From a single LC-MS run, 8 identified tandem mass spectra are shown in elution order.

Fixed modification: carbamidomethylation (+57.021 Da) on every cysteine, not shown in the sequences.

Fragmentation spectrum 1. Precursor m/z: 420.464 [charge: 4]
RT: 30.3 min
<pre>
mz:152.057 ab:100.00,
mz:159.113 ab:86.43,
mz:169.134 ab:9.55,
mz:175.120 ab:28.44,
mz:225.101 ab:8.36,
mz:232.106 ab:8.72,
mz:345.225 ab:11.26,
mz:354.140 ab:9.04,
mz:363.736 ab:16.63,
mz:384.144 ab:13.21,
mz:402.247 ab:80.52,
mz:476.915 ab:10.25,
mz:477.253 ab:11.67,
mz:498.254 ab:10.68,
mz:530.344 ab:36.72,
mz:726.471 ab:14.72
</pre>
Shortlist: {"SVHSEHM(ox)EPVKGGIR": "probable"}
Peak labels: a2 (159.113) | y1 (175.120) | HS internal (225.101) | y3 (345.225) | HSE internal (354.140) | y7++ (363.736) | y4 (402.247) | y13+++ (498.254) | y5 (530.344) | y7 (726.471)

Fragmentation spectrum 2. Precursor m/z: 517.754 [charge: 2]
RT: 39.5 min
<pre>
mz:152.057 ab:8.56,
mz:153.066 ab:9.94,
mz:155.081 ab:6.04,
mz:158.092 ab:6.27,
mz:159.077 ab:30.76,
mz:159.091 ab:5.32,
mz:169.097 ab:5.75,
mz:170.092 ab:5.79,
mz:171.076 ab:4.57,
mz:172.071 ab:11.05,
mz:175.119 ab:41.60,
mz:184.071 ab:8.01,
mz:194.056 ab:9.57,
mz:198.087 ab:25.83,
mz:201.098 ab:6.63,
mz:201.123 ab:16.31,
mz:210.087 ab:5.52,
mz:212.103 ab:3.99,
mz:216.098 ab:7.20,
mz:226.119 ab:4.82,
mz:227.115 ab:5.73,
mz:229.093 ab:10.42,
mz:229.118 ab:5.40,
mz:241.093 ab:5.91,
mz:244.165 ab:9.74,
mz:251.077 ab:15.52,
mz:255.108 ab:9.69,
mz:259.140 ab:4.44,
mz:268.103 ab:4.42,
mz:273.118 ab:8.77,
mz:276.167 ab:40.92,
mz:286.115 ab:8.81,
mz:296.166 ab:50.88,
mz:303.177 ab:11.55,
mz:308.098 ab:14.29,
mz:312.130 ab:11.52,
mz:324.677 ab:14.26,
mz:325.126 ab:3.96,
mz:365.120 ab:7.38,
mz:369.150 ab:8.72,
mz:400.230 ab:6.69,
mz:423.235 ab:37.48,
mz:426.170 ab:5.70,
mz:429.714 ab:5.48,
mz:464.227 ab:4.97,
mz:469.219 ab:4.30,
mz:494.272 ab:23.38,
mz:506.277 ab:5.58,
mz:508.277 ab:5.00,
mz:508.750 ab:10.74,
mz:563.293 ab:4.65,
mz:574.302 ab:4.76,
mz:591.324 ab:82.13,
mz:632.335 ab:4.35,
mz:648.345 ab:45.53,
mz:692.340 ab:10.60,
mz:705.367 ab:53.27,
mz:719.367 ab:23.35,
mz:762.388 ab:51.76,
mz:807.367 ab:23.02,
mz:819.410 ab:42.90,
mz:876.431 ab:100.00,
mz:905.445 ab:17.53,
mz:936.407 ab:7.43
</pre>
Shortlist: {"GTGGGGGPAFTR": "confident"}
Peak labels: GP internal (155.081) | y1-NH3 (158.092) | b2 (159.077) | PA internal (169.097) | GGG internal (172.071) | y1 (175.119) | b3-H2O (198.087) | GGP internal (212.103) | b3 (216.098) | GPA internal (226.119) | GGGG internal (229.093) | b4-H2O (255.108) | y2-NH3 (259.140) | b4 (273.118) | y2 (276.167) | b5-H2O (312.130) | y6++ (324.677) | b6-H2O (369.150) | y3 (423.235) | b7-H2O (426.170) | y10-H2O++ (429.714) | y4 (494.272) | parent-H2O++ (508.750) | y5-NH3 (574.302) | y5 (591.324) | y6 (648.345) | y7 (705.367) | y8 (762.388) | y9 (819.410) | y10 (876.431)

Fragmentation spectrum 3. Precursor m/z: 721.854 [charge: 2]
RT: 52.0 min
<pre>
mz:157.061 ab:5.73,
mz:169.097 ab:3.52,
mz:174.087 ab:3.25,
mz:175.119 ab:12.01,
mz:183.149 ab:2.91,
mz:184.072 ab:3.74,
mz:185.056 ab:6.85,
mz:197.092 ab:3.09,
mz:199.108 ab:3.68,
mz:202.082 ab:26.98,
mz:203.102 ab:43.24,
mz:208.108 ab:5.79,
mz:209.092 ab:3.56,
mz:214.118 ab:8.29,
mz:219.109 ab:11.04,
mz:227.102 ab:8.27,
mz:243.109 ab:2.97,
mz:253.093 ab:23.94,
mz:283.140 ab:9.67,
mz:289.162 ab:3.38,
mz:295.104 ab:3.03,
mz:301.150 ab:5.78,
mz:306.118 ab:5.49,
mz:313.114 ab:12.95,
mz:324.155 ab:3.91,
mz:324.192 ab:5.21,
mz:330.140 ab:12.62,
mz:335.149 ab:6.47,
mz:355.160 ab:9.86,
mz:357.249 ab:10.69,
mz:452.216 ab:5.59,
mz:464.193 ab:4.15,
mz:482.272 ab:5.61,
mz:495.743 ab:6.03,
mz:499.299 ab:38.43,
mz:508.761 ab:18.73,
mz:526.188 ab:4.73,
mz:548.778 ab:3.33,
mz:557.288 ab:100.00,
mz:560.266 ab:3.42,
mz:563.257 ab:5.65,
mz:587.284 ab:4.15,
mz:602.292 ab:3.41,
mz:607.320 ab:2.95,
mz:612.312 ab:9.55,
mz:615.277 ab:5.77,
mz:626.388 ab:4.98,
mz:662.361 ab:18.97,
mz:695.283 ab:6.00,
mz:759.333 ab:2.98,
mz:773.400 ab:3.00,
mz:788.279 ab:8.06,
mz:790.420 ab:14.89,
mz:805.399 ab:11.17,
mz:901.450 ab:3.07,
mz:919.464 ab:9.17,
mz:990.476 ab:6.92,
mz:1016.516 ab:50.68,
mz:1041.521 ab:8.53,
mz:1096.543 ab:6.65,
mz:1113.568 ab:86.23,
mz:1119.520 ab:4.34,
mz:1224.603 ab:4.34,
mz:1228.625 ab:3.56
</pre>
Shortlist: {"SNQPPEQYPLNR": "confident"}
Peak labels: a2 (174.087) | y1 (175.119) | b2-H2O (184.072) | b2-NH3 (185.056) | PE-CO internal (199.108) | b2 (202.082) | PE-H2O internal (209.092) | PE internal (227.102) | NQ internal (243.109) | y2 (289.162) | b3-NH3 (313.114) | PPE internal (324.155) | b3 (330.140) | PEQ internal (355.160) | QPPE internal (452.216) | y4-NH3 (482.272) | y4 (499.299) | y8++ (508.761) | y9-NH3++ (548.778) | y9++ (557.288) | y10-H2O++ (612.312) | PPEQY internal (615.277) | y5 (662.361) | y6-NH3 (773.400) | y6 (790.420) | y7-H2O (901.450) | y7 (919.464) | y8 (1016.516) | y9-NH3 (1096.543) | y9 (1113.568) | y10-NH3 (1224.603)
Looks chimeric with: VNSVDADNPATPIK (2+, m/z 720.87): b2 (214.118) | b3 (301.150) | y3 (357.249) | y6 (626.388) | y10 (1041.521)

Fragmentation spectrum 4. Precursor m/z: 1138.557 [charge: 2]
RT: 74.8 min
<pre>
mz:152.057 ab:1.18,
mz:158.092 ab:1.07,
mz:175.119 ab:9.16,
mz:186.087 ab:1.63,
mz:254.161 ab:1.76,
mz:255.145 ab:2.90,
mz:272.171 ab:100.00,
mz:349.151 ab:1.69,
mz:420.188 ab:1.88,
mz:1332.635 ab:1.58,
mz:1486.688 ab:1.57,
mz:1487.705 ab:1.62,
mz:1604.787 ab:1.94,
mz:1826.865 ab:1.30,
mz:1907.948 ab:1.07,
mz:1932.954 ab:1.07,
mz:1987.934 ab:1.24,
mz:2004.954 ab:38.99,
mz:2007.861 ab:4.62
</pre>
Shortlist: {"GQYAVPVGGVGQGYRDEVGDPR": "probable"}
Peak labels: a2 (158.092) | y1 (175.119) | b2 (186.087) | y2-H2O (254.161) | y2-NH3 (255.145) | y2 (272.171) | b3 (349.151) | b4 (420.188) | y14-H2O (1486.688) | y14-NH3 (1487.705) | b16 (1604.787) | b20-NH3 (1987.934) | b20 (2004.954)

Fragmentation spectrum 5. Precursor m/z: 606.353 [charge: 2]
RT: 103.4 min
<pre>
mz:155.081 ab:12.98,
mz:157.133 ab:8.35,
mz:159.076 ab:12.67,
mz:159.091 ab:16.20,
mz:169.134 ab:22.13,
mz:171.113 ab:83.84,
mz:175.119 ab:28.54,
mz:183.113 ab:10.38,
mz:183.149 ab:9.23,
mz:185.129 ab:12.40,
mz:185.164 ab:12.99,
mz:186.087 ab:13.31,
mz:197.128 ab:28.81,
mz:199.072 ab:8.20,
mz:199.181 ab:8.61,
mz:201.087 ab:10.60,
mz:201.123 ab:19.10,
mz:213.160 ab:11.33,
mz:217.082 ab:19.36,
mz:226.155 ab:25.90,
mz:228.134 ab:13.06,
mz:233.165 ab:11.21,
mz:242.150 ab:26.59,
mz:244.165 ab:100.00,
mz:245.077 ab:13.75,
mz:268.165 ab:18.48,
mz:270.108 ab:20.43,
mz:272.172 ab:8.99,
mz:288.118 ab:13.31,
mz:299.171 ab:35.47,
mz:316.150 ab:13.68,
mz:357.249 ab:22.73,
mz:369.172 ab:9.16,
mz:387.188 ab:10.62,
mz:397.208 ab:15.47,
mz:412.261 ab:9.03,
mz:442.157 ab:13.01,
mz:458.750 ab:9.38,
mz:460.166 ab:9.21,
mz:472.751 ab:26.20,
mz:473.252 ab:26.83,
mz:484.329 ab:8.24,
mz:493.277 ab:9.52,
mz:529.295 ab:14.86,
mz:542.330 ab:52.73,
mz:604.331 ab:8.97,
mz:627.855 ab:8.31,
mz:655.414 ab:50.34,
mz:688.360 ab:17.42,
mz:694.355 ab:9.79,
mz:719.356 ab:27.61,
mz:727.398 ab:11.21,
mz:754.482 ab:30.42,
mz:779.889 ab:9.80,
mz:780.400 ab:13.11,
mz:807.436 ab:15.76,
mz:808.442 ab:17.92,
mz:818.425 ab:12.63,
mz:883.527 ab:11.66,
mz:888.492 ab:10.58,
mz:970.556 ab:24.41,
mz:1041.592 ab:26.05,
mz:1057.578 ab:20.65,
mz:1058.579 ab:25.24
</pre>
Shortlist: {"GIASEVLGQLPK": "confident"}
Peak labels: b2 (171.113) | y2-H2O (226.155) | b3 (242.150) | y2 (244.165) | ASE-H2O internal (270.108) | ASE internal (288.118) | LGQ internal (299.171) | SEV internal (316.150) | y3 (357.249) | ASEV internal (387.188) | y5 (542.330) | y6 (655.414) | b8 (727.398) | y7 (754.482) | y8 (883.527) | y9 (970.556) | y10 (1041.592)
Looks chimeric with: KGPAPENLHIPVAEFVDENTIK (4+, m/z 605.32): y5 (604.331) | b7 (694.355) | y6 (719.356) | b8 (807.436) | y7 (818.425) | b10 (1057.578)

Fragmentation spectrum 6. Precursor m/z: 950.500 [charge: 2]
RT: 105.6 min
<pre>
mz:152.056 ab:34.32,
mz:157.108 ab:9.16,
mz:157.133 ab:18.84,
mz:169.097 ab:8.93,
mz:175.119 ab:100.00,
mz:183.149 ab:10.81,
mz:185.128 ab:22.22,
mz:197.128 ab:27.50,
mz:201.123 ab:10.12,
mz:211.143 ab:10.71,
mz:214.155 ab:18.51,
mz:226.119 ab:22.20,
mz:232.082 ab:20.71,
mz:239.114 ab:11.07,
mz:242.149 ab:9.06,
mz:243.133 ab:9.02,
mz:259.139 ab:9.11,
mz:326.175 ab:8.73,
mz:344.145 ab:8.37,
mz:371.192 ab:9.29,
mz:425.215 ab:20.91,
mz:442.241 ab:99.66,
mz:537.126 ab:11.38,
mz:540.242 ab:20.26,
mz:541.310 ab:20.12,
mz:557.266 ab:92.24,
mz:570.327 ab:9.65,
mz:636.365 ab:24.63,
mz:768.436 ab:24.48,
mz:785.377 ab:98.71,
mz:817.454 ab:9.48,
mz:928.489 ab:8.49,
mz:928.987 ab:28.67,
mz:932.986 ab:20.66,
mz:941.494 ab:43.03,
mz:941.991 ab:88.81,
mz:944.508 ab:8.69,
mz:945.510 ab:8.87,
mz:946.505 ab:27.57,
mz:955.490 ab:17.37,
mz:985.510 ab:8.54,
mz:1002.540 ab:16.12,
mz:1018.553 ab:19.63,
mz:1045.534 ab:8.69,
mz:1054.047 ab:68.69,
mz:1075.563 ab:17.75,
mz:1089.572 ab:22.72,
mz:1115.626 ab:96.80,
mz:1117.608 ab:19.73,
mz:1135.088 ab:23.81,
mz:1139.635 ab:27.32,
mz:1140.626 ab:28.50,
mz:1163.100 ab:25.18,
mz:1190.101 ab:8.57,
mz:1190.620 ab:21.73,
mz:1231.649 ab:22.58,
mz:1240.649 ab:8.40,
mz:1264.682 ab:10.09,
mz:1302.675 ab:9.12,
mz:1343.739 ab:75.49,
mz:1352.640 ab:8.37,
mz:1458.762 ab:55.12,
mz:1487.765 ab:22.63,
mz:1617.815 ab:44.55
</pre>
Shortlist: {"RAVDDLDLGPLVGTAMTR": "probable"}
Peak labels: y1-H2O (157.108) | y1 (175.119) | PL-CO internal (183.149) | PL internal (211.143) | y2-NH3 (259.139) | DDL internal (344.145) | b4-NH3 (425.215) | b4 (442.241) | b5-NH3 (540.242) | b5 (557.266) | b7 (785.377) | y9-NH3 (928.489) | parent-H2O++ (941.494) | parent-NH3++ (941.991) | y9 (945.510) | b9 (955.490) | y10-NH3 (985.510) | y10 (1002.540) | y11 (1115.626) | b12 (1264.682) | y13 (1343.739) | y14 (1458.762)

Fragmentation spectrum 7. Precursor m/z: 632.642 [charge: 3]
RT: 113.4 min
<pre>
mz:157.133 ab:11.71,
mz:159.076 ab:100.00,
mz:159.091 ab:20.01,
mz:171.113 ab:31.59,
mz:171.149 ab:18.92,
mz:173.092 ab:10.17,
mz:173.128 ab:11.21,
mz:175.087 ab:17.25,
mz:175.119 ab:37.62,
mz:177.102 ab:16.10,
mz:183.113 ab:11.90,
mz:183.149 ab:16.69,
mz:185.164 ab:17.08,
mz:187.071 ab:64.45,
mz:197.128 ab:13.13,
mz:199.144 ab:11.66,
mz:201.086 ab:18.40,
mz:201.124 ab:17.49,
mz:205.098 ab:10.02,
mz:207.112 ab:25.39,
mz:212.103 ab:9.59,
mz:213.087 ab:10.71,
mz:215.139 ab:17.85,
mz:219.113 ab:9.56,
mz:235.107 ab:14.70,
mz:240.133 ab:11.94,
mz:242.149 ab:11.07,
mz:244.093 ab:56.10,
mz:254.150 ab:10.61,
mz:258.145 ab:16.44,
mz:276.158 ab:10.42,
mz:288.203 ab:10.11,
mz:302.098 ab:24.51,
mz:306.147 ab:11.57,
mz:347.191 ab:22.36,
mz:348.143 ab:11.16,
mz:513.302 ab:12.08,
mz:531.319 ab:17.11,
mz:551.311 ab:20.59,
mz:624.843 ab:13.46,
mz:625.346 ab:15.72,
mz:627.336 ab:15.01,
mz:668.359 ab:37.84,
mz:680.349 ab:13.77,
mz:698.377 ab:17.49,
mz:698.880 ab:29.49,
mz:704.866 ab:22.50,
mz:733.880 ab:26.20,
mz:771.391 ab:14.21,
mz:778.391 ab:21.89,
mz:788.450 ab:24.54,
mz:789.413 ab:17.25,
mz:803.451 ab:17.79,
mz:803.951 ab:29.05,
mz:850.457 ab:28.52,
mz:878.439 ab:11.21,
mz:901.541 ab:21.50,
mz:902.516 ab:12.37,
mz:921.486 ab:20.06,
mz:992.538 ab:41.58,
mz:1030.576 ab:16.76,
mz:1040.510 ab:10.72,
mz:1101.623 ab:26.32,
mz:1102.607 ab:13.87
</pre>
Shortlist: {"DADQMSFAEIEKAIAEK": "confident"}
Peak labels: a2 (159.076) | b2 (187.071) | y2-H2O (258.145) | y2 (276.158) | b3 (302.098) | SFA internal (306.147) | y3 (347.191) | y5-H2O (513.302) | y5 (531.319) | y10++ (551.311) | y11++ (624.843) | y11++ M+1 (625.346) | y12++ (668.359) | y13++ (733.880) | y7 (788.450) | y8 (901.541) | y9 (1030.576) | y10 (1101.623)

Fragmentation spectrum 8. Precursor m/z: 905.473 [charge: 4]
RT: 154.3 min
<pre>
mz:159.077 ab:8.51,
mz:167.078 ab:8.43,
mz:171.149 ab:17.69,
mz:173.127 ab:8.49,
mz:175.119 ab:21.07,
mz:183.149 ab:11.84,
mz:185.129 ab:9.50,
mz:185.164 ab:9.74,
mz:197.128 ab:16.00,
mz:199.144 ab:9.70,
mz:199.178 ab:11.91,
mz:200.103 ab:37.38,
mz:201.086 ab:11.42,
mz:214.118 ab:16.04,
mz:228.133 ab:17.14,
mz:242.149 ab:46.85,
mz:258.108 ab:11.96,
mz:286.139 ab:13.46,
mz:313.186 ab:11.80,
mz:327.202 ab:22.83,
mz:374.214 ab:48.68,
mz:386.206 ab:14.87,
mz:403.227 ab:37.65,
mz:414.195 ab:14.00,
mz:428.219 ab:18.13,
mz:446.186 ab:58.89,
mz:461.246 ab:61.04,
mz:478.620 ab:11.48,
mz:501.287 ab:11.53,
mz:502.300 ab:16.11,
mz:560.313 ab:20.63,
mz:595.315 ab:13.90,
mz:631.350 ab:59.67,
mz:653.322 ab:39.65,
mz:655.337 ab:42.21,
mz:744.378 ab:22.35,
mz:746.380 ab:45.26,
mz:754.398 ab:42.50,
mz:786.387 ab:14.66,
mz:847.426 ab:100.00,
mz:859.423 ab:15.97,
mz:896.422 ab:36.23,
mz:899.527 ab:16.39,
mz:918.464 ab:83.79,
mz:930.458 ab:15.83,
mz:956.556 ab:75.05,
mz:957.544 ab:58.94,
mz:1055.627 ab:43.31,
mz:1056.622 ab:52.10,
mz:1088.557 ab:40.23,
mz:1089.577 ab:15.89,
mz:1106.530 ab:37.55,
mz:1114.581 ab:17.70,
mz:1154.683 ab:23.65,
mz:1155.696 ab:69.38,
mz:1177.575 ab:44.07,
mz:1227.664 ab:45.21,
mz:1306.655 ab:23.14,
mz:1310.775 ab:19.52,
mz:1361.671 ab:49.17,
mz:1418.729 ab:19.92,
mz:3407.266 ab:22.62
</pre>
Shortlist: {"VLTSGHADDPLAQLSAELGGVLLSDAGLATDAVSGAAR": "probable"}
Peak labels: SA internal (159.077) | y1 (175.119) | LA internal (185.129) | a2 (185.164) | AQ internal (200.103) | AE internal (201.086) | GGV internal (214.118) | LGG internal (228.133) | DAV internal (286.139) | LAQ internal (313.186) | LGGV internal (327.202) | y4 (374.214) | y5 (461.246) | y6 (560.313) | b6 (595.315) | y7 (631.350) | b13++ (653.322) | b15-H2O++ (744.378) | y8 (746.380) | y9 (847.426) | b9 (896.422) | y10 (918.464) | y12 (1088.557) | b11 (1106.530) | b12 (1177.575) | y15 (1361.671) | b14 (1418.729)
Looks chimeric with: AAVQEGVVVGGGVALVQAGK (2+, m/z 905.01): b3 (242.149) | y4 (403.227) | y5 (502.300) | b7 (655.337) | y10 (899.527) | y11 (956.556) | y13 (1154.683) | y15 (1310.775)

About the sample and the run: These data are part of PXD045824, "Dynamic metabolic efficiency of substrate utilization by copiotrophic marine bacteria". Species in the dataset: Alteromonas macleodii and Ruegeria pomeroyi DSS-3. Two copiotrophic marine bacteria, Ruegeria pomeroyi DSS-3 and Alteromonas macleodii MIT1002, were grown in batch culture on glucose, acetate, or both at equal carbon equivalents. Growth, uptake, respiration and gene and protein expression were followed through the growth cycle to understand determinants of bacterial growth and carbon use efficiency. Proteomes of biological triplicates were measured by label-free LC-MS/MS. The sample: strain: DSS-3; material: cells; medium: glucose + acetate. For digestion, trypsin was used. The spectra were recorded on Orbitrap Fusion.